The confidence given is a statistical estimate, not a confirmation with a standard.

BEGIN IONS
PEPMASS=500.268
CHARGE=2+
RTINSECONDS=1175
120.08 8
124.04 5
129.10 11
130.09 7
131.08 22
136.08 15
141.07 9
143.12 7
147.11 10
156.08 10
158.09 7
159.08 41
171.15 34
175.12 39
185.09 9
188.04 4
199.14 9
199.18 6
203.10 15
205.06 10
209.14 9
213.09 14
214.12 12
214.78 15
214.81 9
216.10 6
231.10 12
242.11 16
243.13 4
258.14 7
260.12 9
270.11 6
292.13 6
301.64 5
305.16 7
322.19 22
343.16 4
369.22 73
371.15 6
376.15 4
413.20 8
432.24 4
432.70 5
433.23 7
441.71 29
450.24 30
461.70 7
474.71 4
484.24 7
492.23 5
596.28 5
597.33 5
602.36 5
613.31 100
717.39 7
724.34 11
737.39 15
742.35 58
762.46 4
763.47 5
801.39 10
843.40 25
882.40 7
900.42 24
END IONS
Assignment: VVGM(ox)LDPPR (confidence 0.98)
Molecular formula: C43H74N12O13S
Calculated mass: 998.5219 Da
Explained intensity: 22%
Peptide ends: one end was not made by the enzyme
Ions assigned:
175.12,y1+
369.22,y3+
597.33,y5+
801.39,y7+
199.14,b2+
158.09,y1-NH3+
737.39,y7-CH4SO+
171.15,a2+
376.15,int. M(ox)LD

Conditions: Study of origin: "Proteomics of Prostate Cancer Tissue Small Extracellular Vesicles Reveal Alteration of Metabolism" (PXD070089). The sample was taken from Mus musculus. Conditions of this sample: material: prostate tissue small extracellular vesicles; extract: ultracentrifugation with iodixanol density cushion. The digest was prepared with trypsin. Data were collected with HCD fragmentation on Q Exactive HF.